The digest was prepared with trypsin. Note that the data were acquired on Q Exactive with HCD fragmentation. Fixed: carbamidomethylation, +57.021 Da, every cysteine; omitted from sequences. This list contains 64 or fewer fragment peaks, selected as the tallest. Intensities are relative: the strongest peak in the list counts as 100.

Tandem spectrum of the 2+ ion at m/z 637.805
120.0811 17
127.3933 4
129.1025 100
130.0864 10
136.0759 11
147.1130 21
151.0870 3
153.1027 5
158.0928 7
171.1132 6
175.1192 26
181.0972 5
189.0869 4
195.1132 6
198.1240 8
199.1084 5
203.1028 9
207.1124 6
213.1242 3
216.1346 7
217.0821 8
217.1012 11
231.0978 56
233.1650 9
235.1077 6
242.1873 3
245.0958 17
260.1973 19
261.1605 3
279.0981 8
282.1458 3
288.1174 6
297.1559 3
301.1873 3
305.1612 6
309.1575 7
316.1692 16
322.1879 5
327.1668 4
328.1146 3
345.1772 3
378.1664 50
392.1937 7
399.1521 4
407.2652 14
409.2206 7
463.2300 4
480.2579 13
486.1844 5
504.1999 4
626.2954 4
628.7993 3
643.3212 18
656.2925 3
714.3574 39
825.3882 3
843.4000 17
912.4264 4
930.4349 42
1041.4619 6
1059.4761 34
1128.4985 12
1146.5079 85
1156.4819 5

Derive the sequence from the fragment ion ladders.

Converting the precursor at m/z 637.805 (2+) to neutral mass gives 1273.595 Da.

y fragments, read from the C-terminus, starting with one water and one proton (19.018):
y1 175.1192: +156.1014 = R
y2 322.1879: +147.0687 = F
y3 409.2206: +87.0327 = S
y4 480.2579: +71.0373 = A
y5 643.3212: +163.0633 = Y
y6 714.3574: +71.0362 = A
y7 843.4000: +129.0426 = E
y8 930.4349: +87.0349 = S
y9 1059.4761: +129.0412 = E
y10 1146.5079: +87.0318 = S
Remainder from the last y ion to MH+: 128.09 = K

The b series goes from the N-terminus, and its starting value is a proton (1.007):
b2 216.1346: +215.1273 = a gap that could be K + S
b3 345.1772: +129.0426 = E

The match is KSESEAYASFR (calculated mass 1273.594 Da).

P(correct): 99%
Ion assignments: 120.0811 F immonium | 136.0759 Y immonium | 158.0928 y1-NH3 | 175.1192 y1 | 189.0869 int(SE-CO) | 198.1240 b2-H2O | 199.1084 b2-NH3 | 207.1124 int(AY-CO) | 216.1346 b2 | 217.0821 int(SE) | 235.1077 int(AY) | 288.1174 int(SEA) | 305.1612 y2-NH3 | 322.1879 y2 | 327.1668 b3-H2O | 345.1772 b3 | 392.1937 y3-NH3 | 409.2206 y3 | 463.2300 y4-NH3 | 480.2579 y4 | 626.2954 y5-NH3 | 628.7993 prec-H2O²⁺ | 643.3212 y5 | 714.3574 y6 | 825.3882 y7-H2O | 843.4000 y7 | 912.4264 y8-H2O | 930.4349 y8 | 1041.4619 y9-H2O | 1059.4761 y9 | 1128.4985 y10-H2O | 1146.5079 y10